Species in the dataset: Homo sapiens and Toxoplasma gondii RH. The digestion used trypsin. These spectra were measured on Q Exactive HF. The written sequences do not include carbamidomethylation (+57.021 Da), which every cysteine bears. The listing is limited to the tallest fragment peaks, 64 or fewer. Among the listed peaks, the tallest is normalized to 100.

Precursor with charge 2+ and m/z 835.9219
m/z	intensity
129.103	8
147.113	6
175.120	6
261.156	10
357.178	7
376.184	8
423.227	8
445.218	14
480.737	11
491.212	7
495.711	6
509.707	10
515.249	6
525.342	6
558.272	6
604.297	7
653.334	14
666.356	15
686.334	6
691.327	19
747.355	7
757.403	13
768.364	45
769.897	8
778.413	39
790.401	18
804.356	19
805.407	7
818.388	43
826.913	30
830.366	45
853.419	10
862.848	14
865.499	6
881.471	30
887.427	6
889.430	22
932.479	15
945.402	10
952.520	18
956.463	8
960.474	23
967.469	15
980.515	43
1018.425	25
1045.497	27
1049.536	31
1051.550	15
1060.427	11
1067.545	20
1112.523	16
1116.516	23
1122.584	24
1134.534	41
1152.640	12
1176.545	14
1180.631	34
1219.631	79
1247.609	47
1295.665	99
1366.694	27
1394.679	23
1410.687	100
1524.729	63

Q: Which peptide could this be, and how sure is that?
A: DAPNRVDIVSLDDNK
Probability correct: 99%
Other possibilities: none

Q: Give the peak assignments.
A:
1410.687: b13
1295.665: b12
1524.729: b14
768.364: b7
980.515: b9
778.413: y14 2+
1180.631: b11
1049.536: b10-H2O
826.913: p-H2O 2+
1067.545: b10
691.327: y6
952.520: a9
790.401: y7
653.334: b6
1152.640: a11
261.156: y2
769.897: y14-NH3 2+
129.103: y1-H2O
376.184: y3
604.297: y5
491.212: y4
147.113: y1